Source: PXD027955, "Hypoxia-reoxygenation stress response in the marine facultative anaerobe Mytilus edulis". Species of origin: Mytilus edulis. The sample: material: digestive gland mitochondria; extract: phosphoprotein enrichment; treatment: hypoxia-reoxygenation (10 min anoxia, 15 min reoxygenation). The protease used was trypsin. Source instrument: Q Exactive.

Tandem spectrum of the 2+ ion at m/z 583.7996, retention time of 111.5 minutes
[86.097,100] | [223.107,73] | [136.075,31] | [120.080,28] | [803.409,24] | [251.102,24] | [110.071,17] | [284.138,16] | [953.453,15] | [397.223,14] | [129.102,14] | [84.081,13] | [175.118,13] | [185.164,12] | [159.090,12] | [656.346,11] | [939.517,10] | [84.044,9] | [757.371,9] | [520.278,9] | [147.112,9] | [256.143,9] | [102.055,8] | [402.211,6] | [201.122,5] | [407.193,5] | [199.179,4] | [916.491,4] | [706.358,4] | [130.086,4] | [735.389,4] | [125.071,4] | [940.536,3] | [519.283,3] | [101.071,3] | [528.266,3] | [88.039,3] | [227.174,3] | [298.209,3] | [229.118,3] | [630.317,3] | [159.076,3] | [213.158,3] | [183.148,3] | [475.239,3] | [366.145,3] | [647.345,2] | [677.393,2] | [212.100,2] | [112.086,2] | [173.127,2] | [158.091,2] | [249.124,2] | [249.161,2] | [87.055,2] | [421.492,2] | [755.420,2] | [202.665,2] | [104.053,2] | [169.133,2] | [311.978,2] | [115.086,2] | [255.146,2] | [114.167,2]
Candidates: {"SYLPWLMEK": "99%"}
Precursor mass error: +0.4 ppm | Intensity explained: 66% | Cleavages seen: 6 of 8 | Protein match: DAO (MEDL_40358, A0A8S3T6B5) | Location: 144-152 | Protein's organism: Mytilus edulis | Precursor neutral mass: 1165.585 Da | Residues whose order the peaks leave open: S1-Y2, M7-E8
Identified fragments: imm(E-H2O) at 84.044, imm(K-NH3) at 84.081, imm(L/I) at 86.097, imm(E) at 102.055, imm(M) at 104.053, y1-H2O at 129.102, y1-NH3 at 130.086, imm(Y) at 136.075, y1 at 147.112, imm(W) at 159.090, a2 at 223.107, b2 at 251.102, int PW-CO at 256.143, int PW at 284.138, int LPW at 397.223, y6^2 at 402.211, y3 at 407.193, y4 at 520.278, int PWLM at 528.266, y5 at 706.358, y6 at 803.409, y7 at 916.491